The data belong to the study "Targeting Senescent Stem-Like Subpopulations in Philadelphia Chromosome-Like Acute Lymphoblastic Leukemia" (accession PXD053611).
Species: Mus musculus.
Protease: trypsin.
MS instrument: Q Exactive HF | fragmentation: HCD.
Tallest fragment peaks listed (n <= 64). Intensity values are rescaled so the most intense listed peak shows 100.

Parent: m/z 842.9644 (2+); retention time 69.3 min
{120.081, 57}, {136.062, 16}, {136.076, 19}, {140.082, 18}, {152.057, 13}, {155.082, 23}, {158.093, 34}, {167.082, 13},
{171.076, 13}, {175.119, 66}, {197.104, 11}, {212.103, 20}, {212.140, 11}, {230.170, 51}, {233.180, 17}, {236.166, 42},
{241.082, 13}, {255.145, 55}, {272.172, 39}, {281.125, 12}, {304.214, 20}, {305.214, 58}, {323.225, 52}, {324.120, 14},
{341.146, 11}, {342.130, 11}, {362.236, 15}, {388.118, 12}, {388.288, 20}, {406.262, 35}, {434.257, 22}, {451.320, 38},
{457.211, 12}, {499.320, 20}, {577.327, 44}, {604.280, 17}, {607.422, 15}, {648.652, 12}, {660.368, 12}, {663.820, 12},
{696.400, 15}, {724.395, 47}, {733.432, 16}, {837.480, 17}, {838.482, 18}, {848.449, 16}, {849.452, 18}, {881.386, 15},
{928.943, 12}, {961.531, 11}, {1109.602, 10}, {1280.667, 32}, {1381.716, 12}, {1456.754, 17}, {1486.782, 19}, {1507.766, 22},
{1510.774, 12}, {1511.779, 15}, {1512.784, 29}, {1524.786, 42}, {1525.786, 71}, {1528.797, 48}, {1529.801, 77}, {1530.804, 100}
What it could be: {"[+304.2071]-TGNFISTSTSLPR": "confident, 99%"}
Chemical formula: C67[13C]7H122N18[15N]2O24
Monoisotopic mass: 1683.9116 Da
Matched intensity: 31%
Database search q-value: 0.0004
Source protein: U3 small nucleolar RNA-associated protein 18 homolog (Utp18, Q5SSI6)
Position in protein: 217-229
Residues the ladder does not order: G2-N3, S6-T7, S8-L11
Fragment annotation:
Imm-F	120.081
y1-NH3	158.093
y1	175.119
y2-NH3	255.145
y2	272.172
cleaved tag	305.214
b1	406.262
b3	577.327
y6	660.368
a4	696.400
b4	724.395
b5	837.480
b5 iso1	838.482
y8	848.449
y9	961.531